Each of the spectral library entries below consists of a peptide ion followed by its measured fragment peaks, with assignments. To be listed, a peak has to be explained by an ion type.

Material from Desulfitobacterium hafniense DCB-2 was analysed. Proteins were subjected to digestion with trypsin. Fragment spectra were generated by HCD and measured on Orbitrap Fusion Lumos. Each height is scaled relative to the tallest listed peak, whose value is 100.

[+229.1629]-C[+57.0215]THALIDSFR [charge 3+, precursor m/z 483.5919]
110.072 100 imm H
120.082 14 imm F
133.044 5 imm C(cam)
158.093 12 y1-NH3
175.120 32 y1
230.172 37 intact tag
305.162 7 y2-NH3
305.654 6 b3-H2O^2+
314.659 71 b3^2+
350.178 23 b4^2+
390.203 22 b1
392.195 7 y3-NH3
397.715 7 b5-H2O^2+
409.221 43 y3
473.240 10 b2-H2O
491.251 39 b2
524.249 24 y4
600.315 7 a3
628.310 13 b3
637.333 26 y5
699.348 6 b4
750.417 26 y6
821.454 19 y7
How sure: confident, 99%

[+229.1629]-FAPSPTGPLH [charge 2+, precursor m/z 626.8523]
110.072 38 imm H
155.082 4 GP internal
156.078 100 y1
171.114 2 PT-CO internal
181.098 5 PT-H2O internal
185.093 1 PS internal
199.109 1 PT internal
230.172 20 intact tag
238.120 4 APS-H2O internal
256.131 4 APS internal
269.163 6 y2
349.246 11 a1
353.184 1 APSP internal
366.216 7 y3
377.241 28 b1
420.284 11 a2
423.238 9 y4
440.217 2 PSPTG internal
448.279 47 b2
466.269 2 PTGPL internal
524.286 1 y5
545.332 4 b3
604.369 9 a4
614.354 10 b4-H2O
621.339 6 y6
632.364 42 b4
802.470 7 a6
805.425 3 y8
812.456 2 b6-H2O
830.466 13 b6
859.492 5 a7
869.477 5 b7-H2O
876.461 2 y9
887.487 37 b7
984.540 2 b8
1069.629 11 a9
1097.624 7 b9
How sure: confident, 99%

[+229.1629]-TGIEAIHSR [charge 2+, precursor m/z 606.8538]
110.072 100 imm H
112.088 8 imm R-NH3
158.093 13 y1-NH3
175.120 39 y1
225.100 17 HS internal
230.172 40 intact tag
262.153 13 y2
303.225 21 a1
331.220 17 b1
382.185 41 y3-NH3
501.328 27 b3
583.334 37 y5
597.848 14 precursor-H2O^2+
598.341 14 precursor-NH3^2+
630.371 69 b4
701.408 94 b5
712.376 14 y6
786.498 18 a6
814.492 73 b6
882.482 29 y8
How sure: confident, 99%

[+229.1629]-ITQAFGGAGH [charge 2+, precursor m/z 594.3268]
110.072 57 imm H
120.082 15 imm F
156.078 100 y1
195.089 16 y2-H2O
205.098 2 FG internal
213.100 50 y2
230.115 4 TQ internal
230.172 33 intact tag
262.120 2 FGG internal
284.137 8 y3
301.153 4 TQA internal
315.262 15 a1
341.159 7 y4
343.257 22 b1
398.181 10 y5
416.310 2 a2
426.295 3 b2-H2O
444.305 17 b2
544.370 8 a3
545.250 6 y6
554.353 5 b3-H2O
572.365 39 b3
585.321 2 precursor-H2O^2+
615.407 10 a4
616.288 3 y7
626.375 2 b4-NH3
643.402 48 b4
762.476 8 a5
790.471 19 b5
845.394 3 y9
847.492 19 b6
876.519 4 a7
904.514 40 b7
947.556 14 a8
975.552 20 b8
1004.576 2 a9
1032.573 17 b9
How sure: confident, 99%

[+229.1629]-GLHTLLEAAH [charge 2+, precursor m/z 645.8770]
110.072 50 imm H
156.078 100 y1
230.172 40 intact tag
400.278 16 b2
509.344 18 a3
537.337 21 b3
638.389 20 b4
751.465 19 b5
864.557 15 b6
993.599 28 b7
1064.630 25 b8
How sure: confident, 99%